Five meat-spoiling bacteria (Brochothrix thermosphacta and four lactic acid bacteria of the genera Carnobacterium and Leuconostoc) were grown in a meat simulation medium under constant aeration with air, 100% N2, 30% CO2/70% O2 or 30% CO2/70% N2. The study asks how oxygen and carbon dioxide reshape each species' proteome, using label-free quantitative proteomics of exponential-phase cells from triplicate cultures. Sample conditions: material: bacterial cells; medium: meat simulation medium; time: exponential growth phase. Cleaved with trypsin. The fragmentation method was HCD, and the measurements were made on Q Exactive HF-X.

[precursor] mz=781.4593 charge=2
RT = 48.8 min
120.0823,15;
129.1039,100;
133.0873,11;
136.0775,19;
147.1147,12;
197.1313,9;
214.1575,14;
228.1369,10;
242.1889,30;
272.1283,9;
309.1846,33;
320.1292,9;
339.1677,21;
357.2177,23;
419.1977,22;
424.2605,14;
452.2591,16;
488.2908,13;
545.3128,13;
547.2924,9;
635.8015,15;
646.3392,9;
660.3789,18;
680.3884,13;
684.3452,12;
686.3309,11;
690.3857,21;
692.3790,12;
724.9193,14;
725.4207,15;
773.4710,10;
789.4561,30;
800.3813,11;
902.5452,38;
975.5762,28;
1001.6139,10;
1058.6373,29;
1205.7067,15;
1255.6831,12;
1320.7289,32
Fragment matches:
| m/z | ion |
|---|---|
| 147.1147 | y1 +K |
| 690.3857 | y7 |
| 789.4561 | y8 +V |
| 902.5452 | y9 +I |
| 1001.6139 | y10 +V |
| 1058.6373 | y11 +G |
| 1205.7067 | y12 +F |
| 1320.7289 | y13 +D |
| 724.9193 | y14(2+) +K |
| 242.1889 | b2 +LK |
| 357.2177 | b3 +D |
| 660.3789 | b6 +FGV |
| 773.4710 | b7 +I |
| 129.1039 | y1-H2O |
| 320.1292 | int(DFG) |
| 419.1977 | int(DFGV) |
| 120.0823 | immonium F |
| 725.4207 | y14(2+) iso1 |
Best hit: LKDFGVIVTNASGLK, 99%
PTMs: none
Monoisotopic mass: 1560.8875 Da
Intensity explained: 58%
Organism: Leuconostoc gelidum